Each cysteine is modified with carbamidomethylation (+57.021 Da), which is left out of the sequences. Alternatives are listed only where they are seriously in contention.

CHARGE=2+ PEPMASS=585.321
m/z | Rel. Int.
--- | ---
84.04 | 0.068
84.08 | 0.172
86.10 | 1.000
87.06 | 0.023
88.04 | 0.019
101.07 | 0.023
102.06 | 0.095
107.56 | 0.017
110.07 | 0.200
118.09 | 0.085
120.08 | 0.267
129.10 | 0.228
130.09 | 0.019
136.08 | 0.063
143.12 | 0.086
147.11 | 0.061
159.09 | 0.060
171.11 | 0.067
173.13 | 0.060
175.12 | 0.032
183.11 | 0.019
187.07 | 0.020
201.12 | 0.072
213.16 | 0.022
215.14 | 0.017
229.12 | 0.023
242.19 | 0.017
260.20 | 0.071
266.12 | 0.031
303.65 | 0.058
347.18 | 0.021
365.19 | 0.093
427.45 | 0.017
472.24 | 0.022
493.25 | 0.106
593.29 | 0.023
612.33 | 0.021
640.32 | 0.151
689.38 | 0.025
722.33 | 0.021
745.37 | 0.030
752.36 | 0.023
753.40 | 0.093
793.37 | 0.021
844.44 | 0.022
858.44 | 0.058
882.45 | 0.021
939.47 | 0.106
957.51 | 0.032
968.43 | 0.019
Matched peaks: Imm-L/I 86.10, Imm-F 120.08, Imm-H 110.07, b5 640.32, b4 493.25, b8 939.47, Imm-E 102.06, b3 365.19, b6 753.40, GL-CO internal 143.12, y1 118.09, Imm-E-H2O 84.04, GL internal 171.11, HQ internal 266.12, Imm-Q 101.07, a1 87.06, y2-H2O 213.16, a5 612.33, b3-H2O 347.18, b7 882.45, EG internal 187.07
Top hit: NLHQFLEGLV
Reliability: 0.99
PTMs: none | Theoretical neutral mass: 1168.6241 Da | Share of listed intensity explained: 66% | Protein's organism: Streptococcus mutans | Order not shown by the fragments: N1-H3

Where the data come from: The sample comes from Streptococcus mutans serotype C. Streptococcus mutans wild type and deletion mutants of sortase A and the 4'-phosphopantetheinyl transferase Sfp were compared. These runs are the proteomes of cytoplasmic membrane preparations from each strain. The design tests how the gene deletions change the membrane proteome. Bligh and Dyer protein extraction, trypsin/Lys-C digestion, nanoLC on C18 with a 260 min gradient, Q Exactive HF Orbitrap, label-free, data-dependent acquisition. Enzyme used for proteolysis: trypsin. Data were collected on Q Exactive HF.